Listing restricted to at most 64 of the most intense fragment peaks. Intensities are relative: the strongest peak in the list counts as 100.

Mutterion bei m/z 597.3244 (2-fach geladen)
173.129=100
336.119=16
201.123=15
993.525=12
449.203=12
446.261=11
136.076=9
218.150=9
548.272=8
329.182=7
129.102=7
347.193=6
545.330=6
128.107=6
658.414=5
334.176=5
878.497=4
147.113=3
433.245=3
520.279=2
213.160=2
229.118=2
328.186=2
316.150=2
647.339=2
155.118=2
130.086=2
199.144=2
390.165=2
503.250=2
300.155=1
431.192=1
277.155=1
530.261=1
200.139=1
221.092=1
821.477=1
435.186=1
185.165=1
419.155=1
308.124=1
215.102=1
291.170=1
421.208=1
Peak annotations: 147.113 y1 | 218.150 y2 | 347.193 y3 | 446.261 y4 | 545.330 y5 | 658.414 y6 | 821.477 y7 | 878.497 y8 | 993.525 y9 | 201.123 b2 | 316.150 b3 | 129.102 y1-H2O | 130.086 y1-NH3 | 200.139 y2-H2O | 329.182 y3-H2O | 173.129 a2 | 185.165 internal LV-CO | 199.144 internal VV | 213.160 internal LV | 215.102 internal VD | 221.092 internal GY | 229.118 internal VE | 277.155 internal YL | 300.155 internal VEA | 328.186 internal VVE | 334.176 internal GYL | 336.119 internal DGY | 433.245 internal GYLV | 435.186 internal VDGY | 449.203 internal DGYL | 136.076 imm(Y)
Rank 1: TVDGYLVVEAK
Confidence: secure, 99%
Mods: none | Formula: C54H88N12O18 | Share of listed intensity explained: 90% | Cleavages seen: 9 of 10 | Precursor neutral mass: 1192.634 Da | Order taken from the database: T1-V2

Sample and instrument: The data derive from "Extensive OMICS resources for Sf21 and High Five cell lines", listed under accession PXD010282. Species in the dataset: Spodoptera frugiperda and Trichoplusia ni. Conditions of this sample: strain: Sf21; material: cells; extract: tryptic peptides, high pH reversed-phase prefractionated; method: MaxQuant Andromeda peak list, HCD FTMS. enzyme=trypsin. Where isotope peaks gave a fragment's charge, it was converted to its singly charged m/z.